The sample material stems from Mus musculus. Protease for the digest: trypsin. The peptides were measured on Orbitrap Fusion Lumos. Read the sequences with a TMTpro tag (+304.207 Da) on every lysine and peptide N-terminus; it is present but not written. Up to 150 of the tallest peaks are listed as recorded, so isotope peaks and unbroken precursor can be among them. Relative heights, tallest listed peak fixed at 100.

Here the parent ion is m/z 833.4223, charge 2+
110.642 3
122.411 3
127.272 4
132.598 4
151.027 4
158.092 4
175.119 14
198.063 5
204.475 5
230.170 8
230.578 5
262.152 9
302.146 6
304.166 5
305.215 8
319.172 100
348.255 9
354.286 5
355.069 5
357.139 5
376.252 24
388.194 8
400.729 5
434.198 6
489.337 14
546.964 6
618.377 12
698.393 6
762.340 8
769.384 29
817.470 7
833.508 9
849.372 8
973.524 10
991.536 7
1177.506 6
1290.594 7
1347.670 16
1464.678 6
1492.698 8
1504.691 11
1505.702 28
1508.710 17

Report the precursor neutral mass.
Computed: 1664.830 Da. Method: (m/z − 1.00728) × 2.

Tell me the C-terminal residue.
The residue is arginine (R).

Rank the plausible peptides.
  ALEQASSPSGN[Deamidated]GSR (0.99)

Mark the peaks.
y1-NH3 = 158.09; y1 = 175.12; y2 = 262.15; y3-NH3 = 302.15; whole tag = 305.22; y3 = 319.17; a1 = 348.26; int(PSGN[Deamidated]) = 357.14; b1 = 376.25; y4 = 434.20; b2 = 489.34; b3 = 618.38; y8 = 762.34; b5 = 817.47; y9 = 849.37; b7-H2O = 973.52; b7 = 991.54; y12 = 1177.51; y13 = 1290.59; b11 = 1347.67

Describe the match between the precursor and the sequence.
That is an error of +0.6 ppm, since the calculated m/z is 833.4218.

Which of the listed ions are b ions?
b1, b2, b3, b5, b7 and b11.

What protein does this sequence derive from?
Three-prime repair exonuclease 1 (Trex1, Q91XB0), residues 161 to 174.

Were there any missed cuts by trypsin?
It has none.